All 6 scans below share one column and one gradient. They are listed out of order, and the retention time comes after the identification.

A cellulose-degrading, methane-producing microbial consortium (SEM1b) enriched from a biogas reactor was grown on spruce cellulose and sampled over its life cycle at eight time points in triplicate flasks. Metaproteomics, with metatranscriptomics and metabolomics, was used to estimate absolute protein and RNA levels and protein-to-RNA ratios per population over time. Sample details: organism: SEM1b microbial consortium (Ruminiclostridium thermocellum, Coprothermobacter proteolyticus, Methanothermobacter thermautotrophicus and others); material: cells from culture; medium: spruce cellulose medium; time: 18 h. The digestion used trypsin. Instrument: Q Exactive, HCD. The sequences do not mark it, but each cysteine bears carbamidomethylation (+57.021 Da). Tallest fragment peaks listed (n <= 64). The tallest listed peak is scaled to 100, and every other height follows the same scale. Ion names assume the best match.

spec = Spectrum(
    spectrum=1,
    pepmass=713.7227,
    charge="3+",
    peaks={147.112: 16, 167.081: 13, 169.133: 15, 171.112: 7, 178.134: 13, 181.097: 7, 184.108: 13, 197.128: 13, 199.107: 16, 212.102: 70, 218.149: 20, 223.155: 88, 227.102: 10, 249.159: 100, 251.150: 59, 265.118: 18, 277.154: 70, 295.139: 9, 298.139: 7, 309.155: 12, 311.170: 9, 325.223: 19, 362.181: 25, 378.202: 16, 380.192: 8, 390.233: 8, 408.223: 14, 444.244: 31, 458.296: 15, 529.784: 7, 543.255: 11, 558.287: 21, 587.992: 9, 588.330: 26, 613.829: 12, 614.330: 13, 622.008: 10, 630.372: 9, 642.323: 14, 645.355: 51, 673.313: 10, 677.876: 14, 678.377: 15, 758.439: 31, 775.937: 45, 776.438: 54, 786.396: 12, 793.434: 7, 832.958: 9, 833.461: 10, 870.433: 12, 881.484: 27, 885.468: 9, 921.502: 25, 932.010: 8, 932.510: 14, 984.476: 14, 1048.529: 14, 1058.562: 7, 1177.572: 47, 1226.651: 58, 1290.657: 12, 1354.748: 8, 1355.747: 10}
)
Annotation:
147.112  y1
249.159  a2
277.154  b2
309.155  internal PNP
311.170  internal NPV
325.223  internal PVK
378.202  b3
390.233  y4
408.223  internal PNPV
529.784  y10++
587.992  y17+++
588.330  y6
613.829  y12++
614.330  y12++ isotope
630.372  internal PVKPAH
645.355  y7
677.876  y13++
678.377  y13++ isotope
758.439  y8
775.937  y15++
776.438  y15++ isotope
832.958  y16++
833.461  y16++ isotope
881.484  y17++
921.502  y9
932.010  y18++
932.510  y18++ isotope
1058.562  y10
1226.651  y12
1354.748  y13
1355.747  y13 isotope
Call: IYTPNPVKPAHYIGPTGSVK
Posterior probability: 99%
Not ruled out: none
Retention time: 14.7 min

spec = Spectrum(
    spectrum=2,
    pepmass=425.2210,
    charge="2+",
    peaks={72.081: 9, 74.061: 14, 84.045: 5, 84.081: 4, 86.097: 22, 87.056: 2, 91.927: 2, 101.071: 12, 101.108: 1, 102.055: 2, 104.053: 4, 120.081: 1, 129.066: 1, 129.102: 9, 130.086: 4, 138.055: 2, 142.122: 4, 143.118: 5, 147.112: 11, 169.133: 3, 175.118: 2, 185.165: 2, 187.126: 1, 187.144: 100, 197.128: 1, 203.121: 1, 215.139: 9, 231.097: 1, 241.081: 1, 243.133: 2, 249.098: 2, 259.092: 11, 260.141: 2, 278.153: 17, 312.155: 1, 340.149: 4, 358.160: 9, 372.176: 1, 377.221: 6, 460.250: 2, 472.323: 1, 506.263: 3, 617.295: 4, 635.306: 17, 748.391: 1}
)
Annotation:
72.081  imm V
74.061  a1
84.045  imm E-H2O
84.081  imm K-NH3
86.097  imm L/I
101.108  imm K
102.055  imm E
104.053  imm M
129.102  y1-H2O
130.086  y1-NH3
147.112  y1
187.144  a2
197.128  b2-H2O
215.139  b2
231.097  internal EE-CO
241.081  internal EE-H2O
243.133  internal IE
259.092  internal EE
260.141  y2-H2O
278.153  y2
340.149  internal EEV-H2O
358.160  internal EEV
372.176  internal IEE
377.221  y3
506.263  y4
617.295  y5-H2O
635.306  y5
748.391  y6
Call: TIEEVMK
Posterior probability: 99%
Not ruled out: none
Retention time: 13.1 min

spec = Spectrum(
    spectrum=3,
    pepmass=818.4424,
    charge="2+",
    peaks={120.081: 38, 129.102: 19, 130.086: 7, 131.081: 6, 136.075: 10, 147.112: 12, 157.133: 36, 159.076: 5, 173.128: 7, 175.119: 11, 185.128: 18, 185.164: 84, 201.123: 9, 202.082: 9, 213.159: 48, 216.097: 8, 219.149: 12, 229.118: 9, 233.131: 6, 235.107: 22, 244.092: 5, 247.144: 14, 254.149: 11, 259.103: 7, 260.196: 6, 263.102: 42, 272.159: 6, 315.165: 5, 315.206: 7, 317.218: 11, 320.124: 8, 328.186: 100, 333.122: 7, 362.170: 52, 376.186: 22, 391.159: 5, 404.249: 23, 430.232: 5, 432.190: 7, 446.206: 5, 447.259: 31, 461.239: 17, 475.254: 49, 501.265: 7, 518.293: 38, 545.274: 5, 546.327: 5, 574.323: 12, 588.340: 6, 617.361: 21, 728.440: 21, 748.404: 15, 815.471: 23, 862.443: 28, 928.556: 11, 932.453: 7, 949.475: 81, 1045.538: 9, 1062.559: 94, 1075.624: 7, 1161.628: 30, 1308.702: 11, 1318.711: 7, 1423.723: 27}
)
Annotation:
120.081  imm F
129.102  y1-H2O
130.086  y1-NH3
147.112  y1
173.128  internal LS-CO
185.164  a2
201.123  internal LS
202.082  internal SN
213.159  b2
219.149  internal FV-CO
229.118  internal ID
235.107  internal DF-CO
247.144  internal FV
259.103  internal NSG
260.196  y2
263.102  internal DF
315.165  internal LSN
317.218  y3
328.186  b3
333.122  internal SNM
362.170  internal DFV
376.186  internal IDF
404.249  y4
432.190  internal SNMV
446.206  internal LSNM
447.259  a4
475.254  b4
501.265  y5-NH3
518.293  y5
546.327  a5
574.323  b5
617.361  y6
748.404  y7
862.443  y8
932.453  y9-NH3
949.475  y9
1045.538  y10-NH3
1062.559  y10
1161.628  y11
1308.702  y12
1423.723  y13
Call: VIDFVLSNMVNSGIK
Posterior probability: 99%
Not ruled out: none
Retention time: 40.7 min

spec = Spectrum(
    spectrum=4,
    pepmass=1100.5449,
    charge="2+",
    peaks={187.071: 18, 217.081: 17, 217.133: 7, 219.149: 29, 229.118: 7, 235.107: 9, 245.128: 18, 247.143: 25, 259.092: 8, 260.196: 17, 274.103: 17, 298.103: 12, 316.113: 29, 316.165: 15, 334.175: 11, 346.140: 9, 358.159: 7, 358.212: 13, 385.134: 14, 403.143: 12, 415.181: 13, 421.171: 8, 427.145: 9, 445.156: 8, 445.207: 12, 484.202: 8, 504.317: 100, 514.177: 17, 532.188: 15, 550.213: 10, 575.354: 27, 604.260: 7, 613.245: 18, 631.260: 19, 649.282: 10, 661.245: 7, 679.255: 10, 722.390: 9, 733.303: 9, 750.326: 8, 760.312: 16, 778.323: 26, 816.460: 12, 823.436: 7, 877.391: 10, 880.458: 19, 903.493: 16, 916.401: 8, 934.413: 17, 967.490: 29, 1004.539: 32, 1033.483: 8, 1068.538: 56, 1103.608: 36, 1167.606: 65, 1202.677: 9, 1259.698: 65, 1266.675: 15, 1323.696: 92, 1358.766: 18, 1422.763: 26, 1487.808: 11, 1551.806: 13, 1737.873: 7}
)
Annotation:
187.071  internal EG
217.081  internal SE
217.133  internal PF-CO
219.149  a2
229.118  internal EV
235.107  internal FS
245.128  internal PF
247.143  b2
259.092  internal EE
260.196  y2
274.103  internal SEG
298.103  internal EGE-H2O
316.113  internal EGE
316.165  b3-H2O
334.175  b3
358.159  internal EEV
358.212  internal PFL
403.143  internal SEGE
415.181  internal GEEV
421.171  internal FSEG
445.156  internal EGEE
445.207  b4-H2O
504.317  y4
575.354  y5
649.282  b6
722.390  y6
750.326  a7
760.312  b7-H2O
778.323  b7
816.460  y8-CH4SO
823.436  y7
877.391  b8
880.458  y8
903.493  y9-CH4SO
916.401  b9-H2O
934.413  b9
967.490  y9
1004.539  y10-CH4SO
1033.483  b10
1068.538  y10
1103.608  y11-CH4SO
1167.606  y11
1202.677  y12-CH4SO
1259.698  y13-CH4SO
1266.675  y12
1323.696  y13
1358.766  y14-CH4SO
1422.763  y14
1487.808  y15-CH4SO
1551.806  y15
1737.873  y17
Call: VFSEGEEVGVVTSGTM(ox)APFLK
Posterior probability: 99%
Not ruled out: none
Retention time: 32.6 min

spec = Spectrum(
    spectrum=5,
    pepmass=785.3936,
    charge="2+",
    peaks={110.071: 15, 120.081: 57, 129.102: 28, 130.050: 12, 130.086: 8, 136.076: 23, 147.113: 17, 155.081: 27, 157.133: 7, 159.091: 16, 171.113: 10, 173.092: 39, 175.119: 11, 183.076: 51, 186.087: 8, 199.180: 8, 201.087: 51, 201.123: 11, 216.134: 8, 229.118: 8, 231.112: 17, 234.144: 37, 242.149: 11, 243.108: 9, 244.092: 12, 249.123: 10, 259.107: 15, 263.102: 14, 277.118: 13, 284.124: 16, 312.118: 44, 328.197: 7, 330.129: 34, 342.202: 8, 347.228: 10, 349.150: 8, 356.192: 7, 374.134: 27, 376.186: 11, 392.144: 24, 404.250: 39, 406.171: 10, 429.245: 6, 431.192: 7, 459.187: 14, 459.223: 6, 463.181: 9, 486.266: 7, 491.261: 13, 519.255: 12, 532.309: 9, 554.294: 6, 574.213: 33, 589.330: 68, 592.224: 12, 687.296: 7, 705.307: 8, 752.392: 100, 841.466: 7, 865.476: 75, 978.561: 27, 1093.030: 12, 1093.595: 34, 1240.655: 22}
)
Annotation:
120.081  imm F
129.102  y1-H2O
130.086  y1-NH3
136.076  imm Y
147.113  y1
171.113  internal GI
173.092  a2
183.076  b2-H2O
186.087  internal GQ
201.087  b2
201.123  internal IS
216.134  y2-H2O
229.118  internal DI
234.144  y2
243.108  internal GQG
249.123  internal EF-CO
259.107  internal EF-H2O
263.102  internal FD
277.118  internal EF
312.118  b3-H2O
330.129  b3
342.202  internal DII
347.228  y3
349.150  internal YGQ
356.192  internal GQGI
374.134  internal EFD-H2O
376.186  internal FDI
392.144  internal EFD
404.250  y4
406.171  internal YGQG
459.187  b4-H2O
463.181  internal AEFD
532.309  y5
574.213  b5-H2O
589.330  y6
592.224  b5
687.296  b6-H2O
705.307  b6
752.392  y7
865.476  y8
978.561  y9
1093.595  y10
1240.655  y11
Call: EAEFDIIYGQGISK
Posterior probability: 99%
Not ruled out: none
Retention time: 30.1 min

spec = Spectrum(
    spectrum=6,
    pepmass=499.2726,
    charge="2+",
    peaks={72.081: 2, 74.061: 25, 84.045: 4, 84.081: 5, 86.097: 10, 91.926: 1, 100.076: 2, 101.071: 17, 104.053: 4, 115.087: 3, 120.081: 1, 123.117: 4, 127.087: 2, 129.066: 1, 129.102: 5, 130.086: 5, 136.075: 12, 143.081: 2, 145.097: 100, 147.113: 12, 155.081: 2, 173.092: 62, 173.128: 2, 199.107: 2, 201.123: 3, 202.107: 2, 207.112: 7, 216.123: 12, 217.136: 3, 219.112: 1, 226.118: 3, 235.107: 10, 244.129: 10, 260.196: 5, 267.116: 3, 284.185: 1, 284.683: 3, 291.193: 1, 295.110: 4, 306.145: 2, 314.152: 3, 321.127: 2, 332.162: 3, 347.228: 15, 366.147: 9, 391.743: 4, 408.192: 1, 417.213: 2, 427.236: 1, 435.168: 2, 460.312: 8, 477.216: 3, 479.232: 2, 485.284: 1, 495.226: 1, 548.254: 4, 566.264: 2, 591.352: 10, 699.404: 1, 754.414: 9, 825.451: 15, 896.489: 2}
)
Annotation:
74.061  a1
84.081  imm K-NH3
86.097  imm L/I
104.053  imm M
115.087  internal AA-CO
129.102  y1-H2O
130.086  y1-NH3
136.075  imm Y
143.081  internal AA
145.097  a2
147.113  y1
155.081  b2-H2O
173.092  b2
173.128  internal IS-CO
201.123  internal IS
207.112  internal AY-CO
226.118  b3-H2O
235.107  internal AY
244.129  b3
260.196  y2
267.116  internal YM-CO
295.110  internal YM
306.145  internal AAY
314.152  internal MIS-H2O
332.162  internal MIS
347.228  y3
366.147  internal AYM
408.192  internal YMI
460.312  y4
479.232  internal AYMI
495.226  internal YMIS
591.352  y5
754.414  y6
825.451  y7
896.489  y8
Call: TAAYMISIK
Posterior probability: 99%
Not ruled out: none
Retention time: 18.9 min